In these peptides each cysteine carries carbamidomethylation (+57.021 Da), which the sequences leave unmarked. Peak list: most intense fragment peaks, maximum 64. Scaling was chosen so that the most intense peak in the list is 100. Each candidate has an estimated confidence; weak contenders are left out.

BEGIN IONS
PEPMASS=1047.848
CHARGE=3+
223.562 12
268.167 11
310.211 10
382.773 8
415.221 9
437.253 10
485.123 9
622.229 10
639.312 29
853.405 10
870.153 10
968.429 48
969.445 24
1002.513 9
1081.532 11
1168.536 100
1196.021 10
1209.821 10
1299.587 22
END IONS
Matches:
  ATIPIVSDSYDKYYLLMSLDVDSDYVR (0.90)
Molecular formula: C142H217N31O47S
Monoisotopic mass: 3140.5264 Da
Explained intensity: 72%
Bonds covered: 7 of 26
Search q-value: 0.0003
Protein: Roadblock/LAMTOR2 domain-containing protein (NVIE_002000, A0A060HFM0)
Protein positions: 86-112
Protein's organism: Nitrososphaera viennensis
Observed mass: 3140.522 Da
Order taken from the database: A1-L16, V21-D22, S23-D24, Y25-R27
Fragment annotation: 268.167 is b3-H2O; 310.211 is internal-PIV; 415.221 is internal-IVSD; 437.253 is y3; 639.312 is y5; 853.405 is y7; 968.429 is y8; 1081.532 is y9; 1168.536 is y10; 1299.587 is y11

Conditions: This one is from Nitrososphaera viennensis EN76. Sample details: strain: EN76; material: cells; treatment: copper limitation (TETA chelator); time: 13 days; extract: TRIzol protein extract. The digest was prepared with trypsin. Which instrument? Q Exactive Plus. Multiply charged fragments may be listed at their singly charged m/z, since the data were charge-deconvoluted.